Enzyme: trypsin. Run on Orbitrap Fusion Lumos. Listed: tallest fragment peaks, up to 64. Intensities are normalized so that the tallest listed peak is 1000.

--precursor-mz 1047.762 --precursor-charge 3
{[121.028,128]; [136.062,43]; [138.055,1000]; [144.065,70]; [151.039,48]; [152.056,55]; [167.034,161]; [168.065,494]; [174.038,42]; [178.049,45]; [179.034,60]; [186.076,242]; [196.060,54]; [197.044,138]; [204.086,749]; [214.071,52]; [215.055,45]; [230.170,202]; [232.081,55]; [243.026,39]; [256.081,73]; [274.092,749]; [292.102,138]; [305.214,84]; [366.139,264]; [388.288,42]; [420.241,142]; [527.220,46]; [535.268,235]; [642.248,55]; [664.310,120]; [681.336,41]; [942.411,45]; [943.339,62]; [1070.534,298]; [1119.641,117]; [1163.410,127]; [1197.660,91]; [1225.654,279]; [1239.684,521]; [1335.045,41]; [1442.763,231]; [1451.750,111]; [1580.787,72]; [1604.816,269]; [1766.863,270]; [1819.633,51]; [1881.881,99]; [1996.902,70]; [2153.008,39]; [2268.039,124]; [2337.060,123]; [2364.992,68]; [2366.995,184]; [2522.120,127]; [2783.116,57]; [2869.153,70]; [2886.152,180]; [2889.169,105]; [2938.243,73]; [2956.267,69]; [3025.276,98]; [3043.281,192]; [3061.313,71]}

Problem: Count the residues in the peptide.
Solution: The peptide has 22 residues.

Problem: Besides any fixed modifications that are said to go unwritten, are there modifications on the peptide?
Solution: Yes. Present: a TMTpro tag on the N-terminus, a TMTpro tag on K4 and phosphorylation on S15.

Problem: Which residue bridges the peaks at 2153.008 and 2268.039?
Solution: Gap of 115.031 observed, consistent with residue mass 115.027 for aspartate (D).

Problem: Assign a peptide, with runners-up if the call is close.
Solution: (+304.21)-DDEK(+304.21)EPEEGEDDRDS(+79.97)ANGEDDS
Probability: 99%

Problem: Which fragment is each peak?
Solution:
- 420.241: b1 +(+304.21)-D
- 535.268: b2 +D
- 664.310: b3 +E
- 1225.654: b5 +K(+304.21)E
- 1451.750: b7 +PE
- 1580.787: b8 +E
- 1766.863: b10 +GE
- 1881.881: b11 +D
- 1996.902: b12 +D
- 2153.008: b13 +R
- 2268.039: b14 +D
- 2337.060: b15-98
- 2522.120: b17-98
- 2938.243: b21-98
- 1197.660: a5
- 305.214: intact tag

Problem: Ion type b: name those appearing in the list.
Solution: b1, b2, b3, b5, b7, b8, b10, b11, b12, b13 and b14.

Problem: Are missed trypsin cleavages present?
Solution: The count is 2, after K4 and R13.